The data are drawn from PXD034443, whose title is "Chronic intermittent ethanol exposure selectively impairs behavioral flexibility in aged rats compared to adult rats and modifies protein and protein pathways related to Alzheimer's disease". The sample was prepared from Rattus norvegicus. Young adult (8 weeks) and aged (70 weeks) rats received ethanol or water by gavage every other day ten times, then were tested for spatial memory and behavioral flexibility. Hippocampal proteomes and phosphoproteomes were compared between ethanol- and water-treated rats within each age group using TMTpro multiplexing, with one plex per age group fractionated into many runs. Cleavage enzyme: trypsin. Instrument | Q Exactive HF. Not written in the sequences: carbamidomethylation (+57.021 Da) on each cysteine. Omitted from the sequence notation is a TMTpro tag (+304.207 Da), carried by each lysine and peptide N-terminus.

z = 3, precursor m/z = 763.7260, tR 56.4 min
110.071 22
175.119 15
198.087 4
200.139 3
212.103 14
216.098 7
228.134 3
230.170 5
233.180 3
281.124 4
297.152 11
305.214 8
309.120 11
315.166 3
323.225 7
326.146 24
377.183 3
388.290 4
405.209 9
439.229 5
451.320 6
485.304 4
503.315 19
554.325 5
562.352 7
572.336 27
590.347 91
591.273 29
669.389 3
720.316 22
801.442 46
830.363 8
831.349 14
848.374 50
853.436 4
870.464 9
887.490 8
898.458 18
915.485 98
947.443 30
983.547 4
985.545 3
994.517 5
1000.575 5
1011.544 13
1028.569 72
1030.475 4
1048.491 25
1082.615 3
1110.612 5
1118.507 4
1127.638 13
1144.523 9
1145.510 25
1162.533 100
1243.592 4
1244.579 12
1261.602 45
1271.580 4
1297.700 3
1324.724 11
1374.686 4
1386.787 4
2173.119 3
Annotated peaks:
ion	m/z
y1+	175.119
int. NT-H2O	198.087
int. NL-CO	200.139
int. PN	212.103
int. NT	216.098
int. NL	228.134
intact tag	305.214
int. VNT	315.166
int. PNN	326.146
y3+	405.209
int. PNNL	439.229
b2-H2O+	485.304
b2+	503.315
a3+	562.352
b3-H2O+	572.336
b3+	590.347
y5+	591.273
b4-H2O+	669.389
y6+	720.316
b5+	801.442
y7-H2O+	830.363
y7-NH3+	831.349
y7+	848.374
a6+	887.490
b6-NH3+	898.458
b6+	915.485
y8+	947.443
a7+	1000.575
b7-NH3+	1011.544
b7+	1028.569
y9-H2O+	1030.475
y9+	1048.491
b8-NH3+	1110.612
b8+	1127.638
y10-H2O+	1144.523
y10-NH3+	1145.510
y10+	1162.533
y11-H2O+	1243.592
y11-NH3+	1244.579
y11+	1261.602
b10-H2O+	1324.724
y12+	1374.686
Ranked matches:
#1 PTSPNNLVNTVQEGETER | 0.99
Modifications: only the fixed ones
Calculated monoisotopic mass: 2288.1569 Da
Explained intensity: 88%
Precursor neutral mass: 2288.156 Da